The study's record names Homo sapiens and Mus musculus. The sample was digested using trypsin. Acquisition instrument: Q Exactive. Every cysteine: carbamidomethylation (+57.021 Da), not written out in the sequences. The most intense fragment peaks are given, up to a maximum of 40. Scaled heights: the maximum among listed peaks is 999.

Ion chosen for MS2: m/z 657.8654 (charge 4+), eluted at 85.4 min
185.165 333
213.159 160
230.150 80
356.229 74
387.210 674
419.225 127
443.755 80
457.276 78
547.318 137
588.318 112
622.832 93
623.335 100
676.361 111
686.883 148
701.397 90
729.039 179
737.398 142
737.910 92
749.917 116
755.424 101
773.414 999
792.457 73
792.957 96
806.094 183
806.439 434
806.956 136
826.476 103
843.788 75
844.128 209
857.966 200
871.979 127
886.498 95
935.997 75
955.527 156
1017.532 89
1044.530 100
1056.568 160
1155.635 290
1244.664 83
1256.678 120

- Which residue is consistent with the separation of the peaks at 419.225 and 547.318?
  The spacing of 128.093 matches lysine (K), whose residue mass is 128.095.

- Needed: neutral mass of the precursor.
  2627.432 Da = 4 × (m/z − 1.00728).

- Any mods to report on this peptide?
  No reportable modification.

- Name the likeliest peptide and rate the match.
  VLVERSAAETVTKGGIMLPEKSQGK
Probability correct: 0.99

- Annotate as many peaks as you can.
  a2: 185.165
b2: 213.159
internal TK: 230.150
internal KGGI: 356.229
y7++: 387.210
y4: 419.225
y8++: 443.755
y5: 547.318
y12++: 622.832
y12++ isotope: 623.335
y6: 676.361
y13++: 686.883
y14++: 737.398
b15++: 749.917
y7: 773.414
y23+++: 806.094
b8: 826.476
y24+++: 843.788
y24+++ isotope: 844.128
b17++: 871.979
y8: 886.498
b9: 955.527
y9: 1017.532
b10: 1056.568
b11: 1155.635
y12: 1244.664
b12: 1256.678

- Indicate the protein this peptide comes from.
  10 kDa heat shock protein, mitochondrial (HSPE1, P61604, Homo sapiens), residues 16 to 40 (shared; other genes: 2).